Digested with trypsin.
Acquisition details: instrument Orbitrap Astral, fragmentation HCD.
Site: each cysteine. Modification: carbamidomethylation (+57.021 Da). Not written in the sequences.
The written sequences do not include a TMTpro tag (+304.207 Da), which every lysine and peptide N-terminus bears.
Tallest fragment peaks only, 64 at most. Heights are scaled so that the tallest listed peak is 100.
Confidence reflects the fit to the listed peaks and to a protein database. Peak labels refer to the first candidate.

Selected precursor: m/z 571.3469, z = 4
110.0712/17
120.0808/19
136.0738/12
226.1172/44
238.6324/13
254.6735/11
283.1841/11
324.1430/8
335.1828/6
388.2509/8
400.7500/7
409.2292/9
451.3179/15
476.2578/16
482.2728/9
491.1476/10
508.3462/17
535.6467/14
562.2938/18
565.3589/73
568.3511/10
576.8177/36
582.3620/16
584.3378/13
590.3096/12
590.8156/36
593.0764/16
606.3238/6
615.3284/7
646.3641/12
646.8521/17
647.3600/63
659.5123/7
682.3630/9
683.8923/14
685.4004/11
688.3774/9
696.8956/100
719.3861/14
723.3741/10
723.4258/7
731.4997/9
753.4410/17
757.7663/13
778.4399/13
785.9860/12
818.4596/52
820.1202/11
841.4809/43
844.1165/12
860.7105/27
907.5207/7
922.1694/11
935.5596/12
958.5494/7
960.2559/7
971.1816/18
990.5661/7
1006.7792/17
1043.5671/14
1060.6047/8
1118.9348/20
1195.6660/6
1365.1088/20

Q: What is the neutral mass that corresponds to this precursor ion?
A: Taking the proton mass 1.00728 off the m/z and then multiplying by 4 gives 2281.358 Da.

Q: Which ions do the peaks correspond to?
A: y1+ 451.3179, y2+ 508.3462, y2++ 254.6735, y3+ 565.3589, y3++ 283.1841, b4+ 719.3861, b5+ 818.4596, b7+ 1043.5671, b8++ 590.8156, b9++ 647.3600, b10++ 696.8956, b11++ 753.4410, b10-NH3++ 688.3774, b15-H2O++ 907.5207, internal-PQ 226.1172, internal-PQHL 476.2578, imm. H 110.0712

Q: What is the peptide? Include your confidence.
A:
  IEDGVPQHLVLVLGGK, near certain

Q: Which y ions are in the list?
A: y1, y2 and y3.

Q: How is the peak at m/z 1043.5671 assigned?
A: m/z 1043.5671 is assigned as b7+, that is, the first 7 residues (IEDGVPQ), charge 1+.

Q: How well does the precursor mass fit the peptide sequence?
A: Taking 571.3487 as the calculated m/z, the error equals -3.1 ppm.

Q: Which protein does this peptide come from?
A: Collagen alpha-3(VI) chain (COL6A3, P12111), residues 1536 to 1551.